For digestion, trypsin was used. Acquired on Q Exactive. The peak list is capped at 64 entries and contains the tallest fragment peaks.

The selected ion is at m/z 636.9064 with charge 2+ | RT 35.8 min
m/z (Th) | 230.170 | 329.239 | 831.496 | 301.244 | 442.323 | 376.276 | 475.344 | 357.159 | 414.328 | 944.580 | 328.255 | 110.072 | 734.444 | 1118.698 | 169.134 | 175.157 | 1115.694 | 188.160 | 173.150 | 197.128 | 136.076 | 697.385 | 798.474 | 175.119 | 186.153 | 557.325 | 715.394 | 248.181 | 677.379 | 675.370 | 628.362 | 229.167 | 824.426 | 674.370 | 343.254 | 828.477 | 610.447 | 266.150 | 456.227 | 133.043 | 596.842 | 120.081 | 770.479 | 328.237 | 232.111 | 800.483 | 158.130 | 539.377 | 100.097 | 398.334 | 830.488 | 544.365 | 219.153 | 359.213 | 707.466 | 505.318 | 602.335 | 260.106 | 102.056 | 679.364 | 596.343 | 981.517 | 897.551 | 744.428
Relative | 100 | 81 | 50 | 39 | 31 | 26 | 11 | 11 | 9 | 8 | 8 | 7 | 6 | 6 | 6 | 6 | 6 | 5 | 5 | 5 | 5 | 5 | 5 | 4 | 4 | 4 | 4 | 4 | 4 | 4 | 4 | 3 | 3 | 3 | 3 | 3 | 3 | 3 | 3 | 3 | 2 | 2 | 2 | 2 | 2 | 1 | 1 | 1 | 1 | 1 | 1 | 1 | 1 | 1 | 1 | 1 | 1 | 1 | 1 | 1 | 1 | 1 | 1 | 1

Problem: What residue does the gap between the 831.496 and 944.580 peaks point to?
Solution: The gap comes to 113.084. The residue that fits is leucine or isoleucine (L/I), residue mass 113.084.

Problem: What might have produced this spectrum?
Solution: (tmt)-VIPVC(cam)VK(tmt) 98%

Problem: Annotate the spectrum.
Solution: 230.170 -> cleaved tag, 329.239 -> b1, 831.496 -> y5, 301.244 -> a1, 442.323 -> b2, 376.276 -> y1, 475.344 -> y2, 357.159 -> PVC(cam) internal, 414.328 -> a2, 944.580 -> y6, 734.444 -> y4, 169.134 -> PV-CO internal, 197.128 -> PV internal, 798.474 -> b5, 456.227 -> PVC(cam)V internal, 133.043 -> immonium C(cam), 770.479 -> a5, 232.111 -> VC(cam)-CO internal, 539.377 -> b3, 359.213 -> y4-NH3 2+, 260.106 -> VC(cam) internal, 897.551 -> b6

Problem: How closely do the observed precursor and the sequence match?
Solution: Using the theoretical m/z of 636.9093, one obtains an error of -4.6 ppm.